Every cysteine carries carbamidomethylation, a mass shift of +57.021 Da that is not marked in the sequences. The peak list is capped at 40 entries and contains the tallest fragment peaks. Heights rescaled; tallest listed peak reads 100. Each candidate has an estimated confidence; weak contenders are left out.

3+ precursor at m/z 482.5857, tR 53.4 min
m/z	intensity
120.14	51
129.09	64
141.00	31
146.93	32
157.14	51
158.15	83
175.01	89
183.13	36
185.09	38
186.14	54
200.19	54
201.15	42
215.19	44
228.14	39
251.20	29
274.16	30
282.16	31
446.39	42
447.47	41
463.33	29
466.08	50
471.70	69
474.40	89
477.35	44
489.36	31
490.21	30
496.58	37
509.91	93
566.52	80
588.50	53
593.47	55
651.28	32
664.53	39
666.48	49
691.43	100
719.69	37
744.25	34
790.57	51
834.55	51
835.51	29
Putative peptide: NAELALDMVDRAK (0.99)
Formula: C60H104N18O21S | Explained intensity: 34% | Backbone bonds with an ion: 8 of 12
Peaks accounted for: a(2)+ at 158.15, b(2)+ at 186.14, y(2)-H2O+ at 200.19, y(8)++ at 474.40, y(4)+ at 489.36, y(9)++ at 509.91, y(10)++ at 566.52, y(5)+ at 588.50, y(12)++ at 666.48, y(7)+ at 834.55, y(7)+ 13C at 835.51

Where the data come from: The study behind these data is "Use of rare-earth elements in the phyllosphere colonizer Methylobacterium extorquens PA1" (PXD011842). Source species: Methylorubrum extorquens PA1. Cleavage enzyme: trypsin. MS2 spectra: HCD, acquired on Orbitrap Fusion. The fragment scans are low resolution (about ±0.5 m/z).